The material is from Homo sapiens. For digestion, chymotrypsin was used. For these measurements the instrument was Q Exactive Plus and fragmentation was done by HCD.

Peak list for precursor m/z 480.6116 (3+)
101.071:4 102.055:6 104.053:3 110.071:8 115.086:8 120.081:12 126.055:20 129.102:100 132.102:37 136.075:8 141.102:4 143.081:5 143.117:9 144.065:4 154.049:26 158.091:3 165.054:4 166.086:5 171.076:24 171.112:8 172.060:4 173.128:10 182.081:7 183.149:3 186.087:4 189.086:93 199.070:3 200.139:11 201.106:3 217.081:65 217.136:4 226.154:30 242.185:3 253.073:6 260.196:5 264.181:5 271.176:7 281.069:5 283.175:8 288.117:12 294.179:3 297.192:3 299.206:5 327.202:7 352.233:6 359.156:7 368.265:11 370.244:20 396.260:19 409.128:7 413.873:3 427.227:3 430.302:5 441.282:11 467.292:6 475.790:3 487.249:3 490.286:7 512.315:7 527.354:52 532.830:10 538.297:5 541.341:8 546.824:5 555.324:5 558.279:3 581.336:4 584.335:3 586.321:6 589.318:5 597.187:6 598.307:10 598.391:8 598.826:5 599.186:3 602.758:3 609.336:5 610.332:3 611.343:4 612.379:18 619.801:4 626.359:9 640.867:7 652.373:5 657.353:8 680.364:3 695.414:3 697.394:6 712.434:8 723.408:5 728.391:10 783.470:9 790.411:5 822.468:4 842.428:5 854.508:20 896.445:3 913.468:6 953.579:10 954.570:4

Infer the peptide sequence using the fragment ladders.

From precursor m/z 480.6116 and charge 3+, the neutral mass comes to 1438.813 Da.

Take water plus a proton (19.018) as the start and read the y series from the C-terminus:
y1 132.102: +113.084 = L/I
y? 430.302: +298.200 = residues not identified by this step
y? 527.354: +97.052 = P
y? 598.391: +71.037 = A
y? 712.434: +114.043 = N
y? 783.470: +71.036 = A
y? 854.508: +71.038 = A
y? 953.579: +99.071 = V
MH+ exceeds the last y ion by 486.24, corresponding to residues not identified by this step

With a proton (1.007) as the starting point, the b ladder from the N-terminus reads:
b2 217.081: +216.074 = a gap that fits D + T, or E + S (order open)
b3 288.117: +71.036 = A
b4 359.156: +71.039 = A
b5 487.249: +128.093 = K
b6 586.321: +99.072 = V
b7 657.353: +71.032 = A
b8 728.391: +71.038 = A
b9 842.428: +114.037 = N
b10 913.468: +71.040 = A

From these steps alone: [gap 216.074]AAKVAANAP[gap 298.200]L. Mass does not tell L from I, so L stands for either.

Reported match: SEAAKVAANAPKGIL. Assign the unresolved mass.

216.074: SE, 216.075 by calculation
298.200: KGI, 298.200 by calculation
Calculated mass 1438.814 Da; observed 1438.813 Da.

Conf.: 0.99
Explained peaks: 102.055 (imm. E) | 115.086 (AA-CO internal) | 132.102 (y1+) | 143.081 (AA internal) | 143.117 (VA-CO internal) | 158.091 (AN-CO internal) | 171.112 (VA internal) | 186.087 (AN internal) | 189.086 (a2+) | 199.070 (b2-H2O+) | 200.139 (AK internal) | 217.081 (b2+) | 226.154 (PK internal) | 264.181 (y5++) | 271.176 (AAK internal) | 283.175 (PKG internal) | 288.117 (b3+) | 297.192 (APK internal) | 299.206 (AKV internal) | 359.156 (b4+) | 370.244 (AAKV internal) | 396.260 (PKGI internal) | 430.302 (y4+) | 487.249 (b5+) | 527.354 (y5+) | 532.830 (y11-NH3++) | 541.341 (y11++) | 586.321 (b6+) | 589.318 (b13-H2O++) | 598.391 (y6+) | 612.379 (y13++) | 657.353 (b7+) | 695.414 (y7-NH3+) | 712.434 (y7+) | 728.391 (b8+) | 783.470 (y8+) | 842.428 (b9+) | 854.508 (y9+) | 896.445 (b10-NH3+) | 913.468 (b10+) | 953.579 (y10+)